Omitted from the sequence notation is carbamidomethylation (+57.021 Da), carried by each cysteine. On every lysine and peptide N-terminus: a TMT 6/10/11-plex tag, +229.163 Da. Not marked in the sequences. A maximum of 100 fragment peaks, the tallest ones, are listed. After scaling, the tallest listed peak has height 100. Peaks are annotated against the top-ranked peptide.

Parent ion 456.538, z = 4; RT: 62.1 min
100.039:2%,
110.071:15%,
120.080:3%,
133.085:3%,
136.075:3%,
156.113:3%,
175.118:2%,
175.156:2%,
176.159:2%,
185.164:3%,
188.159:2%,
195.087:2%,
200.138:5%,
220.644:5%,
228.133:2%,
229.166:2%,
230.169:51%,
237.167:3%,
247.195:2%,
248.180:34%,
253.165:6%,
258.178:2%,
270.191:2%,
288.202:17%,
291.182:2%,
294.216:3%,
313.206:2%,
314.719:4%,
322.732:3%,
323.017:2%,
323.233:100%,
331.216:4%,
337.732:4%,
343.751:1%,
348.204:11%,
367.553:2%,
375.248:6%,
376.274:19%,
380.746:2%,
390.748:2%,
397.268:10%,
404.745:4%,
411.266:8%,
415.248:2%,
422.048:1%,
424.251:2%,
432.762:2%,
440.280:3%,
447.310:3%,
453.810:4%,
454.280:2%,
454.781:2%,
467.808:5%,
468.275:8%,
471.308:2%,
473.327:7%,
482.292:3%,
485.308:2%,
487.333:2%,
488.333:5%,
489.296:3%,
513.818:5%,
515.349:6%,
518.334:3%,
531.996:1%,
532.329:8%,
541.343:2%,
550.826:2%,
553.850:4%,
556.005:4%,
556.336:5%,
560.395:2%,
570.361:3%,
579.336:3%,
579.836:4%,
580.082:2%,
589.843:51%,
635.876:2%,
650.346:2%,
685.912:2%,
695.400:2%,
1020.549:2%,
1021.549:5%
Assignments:
* 376.274 = y1
* 323.233 = y3^2
* 380.746 = y4^2
* 294.216 = b1^2
* 337.732 = b2^2
* 411.266 = b3^2
* 467.808 = b4^2
* 532.329 = b5^2
* 589.843 = b6^2
* 515.349 = y2-NH3
* 258.178 = y2-NH3^2
* 314.719 = y3-NH3^2
* 120.080 = imm. F
* 230.169 = tag ion
Best candidate: KSFLEDIRK (firm)
PTMs: only the fixed ones
Matched intensity: 49%
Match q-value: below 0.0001
Source protein: 6-phosphogluconate dehydrogenase, decarboxylating (Pgd, Q9DCD0)
Taxon: Mus musculus
Measured neutral mass: 1822.123 Da

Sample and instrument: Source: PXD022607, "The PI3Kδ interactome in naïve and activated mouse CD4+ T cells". Organism: Mus musculus. Experimental condition: material: CD4+ T cell blasts; extract: streptavidin affinity purification; mixed: p110δ-AviTag vs control pull-down, unstimulated vs TCR-stimulated. The sample was digested using trypsin. Instrument = Q Exactive Plus; fragmentation = HCD.